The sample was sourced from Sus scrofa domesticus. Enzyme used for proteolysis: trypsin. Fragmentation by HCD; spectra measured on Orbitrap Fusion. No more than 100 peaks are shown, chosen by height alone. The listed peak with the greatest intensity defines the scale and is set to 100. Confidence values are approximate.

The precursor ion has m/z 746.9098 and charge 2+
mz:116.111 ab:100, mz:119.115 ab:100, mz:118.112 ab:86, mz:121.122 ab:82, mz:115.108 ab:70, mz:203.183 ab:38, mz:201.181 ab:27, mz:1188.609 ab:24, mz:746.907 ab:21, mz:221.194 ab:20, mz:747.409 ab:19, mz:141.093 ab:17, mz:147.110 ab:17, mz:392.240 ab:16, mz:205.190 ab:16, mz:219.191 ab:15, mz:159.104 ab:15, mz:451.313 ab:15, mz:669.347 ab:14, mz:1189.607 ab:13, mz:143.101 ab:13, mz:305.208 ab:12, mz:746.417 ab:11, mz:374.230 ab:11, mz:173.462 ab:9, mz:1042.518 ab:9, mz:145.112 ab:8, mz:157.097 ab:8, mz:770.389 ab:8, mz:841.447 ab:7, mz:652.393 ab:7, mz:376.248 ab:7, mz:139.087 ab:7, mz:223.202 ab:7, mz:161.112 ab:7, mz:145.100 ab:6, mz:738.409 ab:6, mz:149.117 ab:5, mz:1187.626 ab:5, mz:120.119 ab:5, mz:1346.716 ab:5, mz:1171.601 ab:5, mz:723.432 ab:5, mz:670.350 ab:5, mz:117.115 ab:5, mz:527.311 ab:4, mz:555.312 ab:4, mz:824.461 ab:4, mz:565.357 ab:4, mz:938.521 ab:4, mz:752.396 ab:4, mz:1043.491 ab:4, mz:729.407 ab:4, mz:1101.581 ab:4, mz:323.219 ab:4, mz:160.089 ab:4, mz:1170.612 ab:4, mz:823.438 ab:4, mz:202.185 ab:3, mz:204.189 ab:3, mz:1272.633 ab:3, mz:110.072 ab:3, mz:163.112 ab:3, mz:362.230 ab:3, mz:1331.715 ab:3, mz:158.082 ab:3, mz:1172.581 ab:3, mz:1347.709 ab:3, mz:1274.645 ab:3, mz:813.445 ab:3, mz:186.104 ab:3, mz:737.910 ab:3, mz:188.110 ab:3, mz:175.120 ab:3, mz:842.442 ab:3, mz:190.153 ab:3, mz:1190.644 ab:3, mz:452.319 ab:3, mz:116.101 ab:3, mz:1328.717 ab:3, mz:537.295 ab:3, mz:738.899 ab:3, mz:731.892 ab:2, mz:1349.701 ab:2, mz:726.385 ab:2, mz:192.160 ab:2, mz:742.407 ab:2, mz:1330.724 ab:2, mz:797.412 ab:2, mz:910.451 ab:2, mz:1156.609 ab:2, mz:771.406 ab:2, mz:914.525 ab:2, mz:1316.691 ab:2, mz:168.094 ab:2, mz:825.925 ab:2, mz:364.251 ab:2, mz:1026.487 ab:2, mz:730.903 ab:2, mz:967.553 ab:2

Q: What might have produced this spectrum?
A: (+304.21)-SYNTASNK(+304.21)
Match probability: 99%

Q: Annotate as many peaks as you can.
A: 115.108 tag reporter, 116.101 tag reporter, 116.111 tag reporter, 117.115 tag reporter, 118.112 tag reporter, 119.115 tag reporter, 120.119 tag reporter, 121.122 tag reporter, 364.251 a1, 392.240 b1, 451.313 y1, 452.319 y1 M+1, 527.311 a2, 537.295 b2-18, 555.312 b2, 565.357 y2, 652.393 y3, 669.347 b3, 670.350 b3 M+1, 723.432 y4, 737.910 precursor-18(2+), 738.409 precursor-17(2+), 742.407 a4, 752.396 b4-18, 770.389 b4, 813.445 a5, 823.438 b5-18, 841.447 b5, 910.451 b6-18, 938.521 y6, 1042.518 b7, 1101.581 y7